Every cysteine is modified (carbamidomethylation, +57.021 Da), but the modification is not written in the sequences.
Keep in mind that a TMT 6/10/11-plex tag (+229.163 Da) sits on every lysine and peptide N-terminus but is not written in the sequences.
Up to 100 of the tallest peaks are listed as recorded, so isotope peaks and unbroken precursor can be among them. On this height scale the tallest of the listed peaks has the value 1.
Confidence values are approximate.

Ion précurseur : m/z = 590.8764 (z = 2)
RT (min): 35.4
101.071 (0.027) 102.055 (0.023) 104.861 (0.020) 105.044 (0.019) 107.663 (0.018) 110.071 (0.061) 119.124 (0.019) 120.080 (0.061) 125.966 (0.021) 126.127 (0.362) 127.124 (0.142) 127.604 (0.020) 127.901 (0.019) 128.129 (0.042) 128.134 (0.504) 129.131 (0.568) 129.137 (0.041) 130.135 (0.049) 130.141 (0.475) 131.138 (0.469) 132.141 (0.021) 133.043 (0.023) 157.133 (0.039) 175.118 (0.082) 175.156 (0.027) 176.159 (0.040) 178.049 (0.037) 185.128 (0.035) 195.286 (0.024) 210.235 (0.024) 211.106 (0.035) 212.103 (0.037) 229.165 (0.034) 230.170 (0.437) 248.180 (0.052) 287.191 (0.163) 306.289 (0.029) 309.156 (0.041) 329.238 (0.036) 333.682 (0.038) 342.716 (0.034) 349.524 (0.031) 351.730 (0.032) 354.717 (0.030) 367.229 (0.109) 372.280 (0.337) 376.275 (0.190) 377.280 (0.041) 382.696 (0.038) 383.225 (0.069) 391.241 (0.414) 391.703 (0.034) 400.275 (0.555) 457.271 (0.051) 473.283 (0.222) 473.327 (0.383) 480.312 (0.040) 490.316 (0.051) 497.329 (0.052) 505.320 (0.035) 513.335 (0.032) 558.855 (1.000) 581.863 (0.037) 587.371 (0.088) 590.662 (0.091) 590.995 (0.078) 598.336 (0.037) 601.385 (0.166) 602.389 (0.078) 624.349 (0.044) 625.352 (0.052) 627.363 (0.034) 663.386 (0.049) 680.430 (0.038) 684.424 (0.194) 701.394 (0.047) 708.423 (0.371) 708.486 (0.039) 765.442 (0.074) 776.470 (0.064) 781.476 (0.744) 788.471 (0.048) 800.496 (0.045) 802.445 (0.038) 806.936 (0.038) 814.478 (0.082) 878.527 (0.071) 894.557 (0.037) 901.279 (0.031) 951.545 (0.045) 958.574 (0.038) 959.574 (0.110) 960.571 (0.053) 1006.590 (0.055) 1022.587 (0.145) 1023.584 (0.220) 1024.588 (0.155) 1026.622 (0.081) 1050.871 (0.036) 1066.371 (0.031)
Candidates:
* GLPPNPK, 99%
PTMs: only the fixed ones
Theoretical neutral mass: 1179.7381 Da
Precursor mass error: +0.1 ppm
Bond coverage: 6 of 6
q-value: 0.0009
From protein: NADH dehydrogenase [ubiquinone] flavoprotein 3, mitochondrial (NDUFV3, A0ABI7ZLT0)
Protein positions: 44-50
Taxon: Felis catus
Observed mass: 1179.738 Da
Residues whose order the peaks leave open: none
Peak assignments: [(781.476, "y5"), (129.131, "reporter"), (400.275, "b2"), (128.134, "reporter"), (130.141, "reporter"), (131.138, "reporter"), (230.170, "whole tag"), (391.241, "y5 2+"), (473.327, "y2"), (708.423, "b5"), (126.127, "reporter"), (372.280, "a2"), (684.424, "y4"), (376.275, "y1"), (287.191, "b1"), (127.124, "reporter"), (587.371, "y3"), (497.329, "b3"), (130.135, "reporter"), (128.129, "reporter"), (129.137, "reporter"), (309.156, "int. PPN"), (377.280, "y1 isotope"), (680.430, "a5"), (212.103, "int. PN"), (894.557, "y6"), (342.716, "y4 2+"), (132.141, "reporter isotope")]

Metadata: The sample originates from Felis catus. Recorded for this sample: material: kidney cortex. The protease used was trypsin. MS instrument: Orbitrap Fusion Lumos.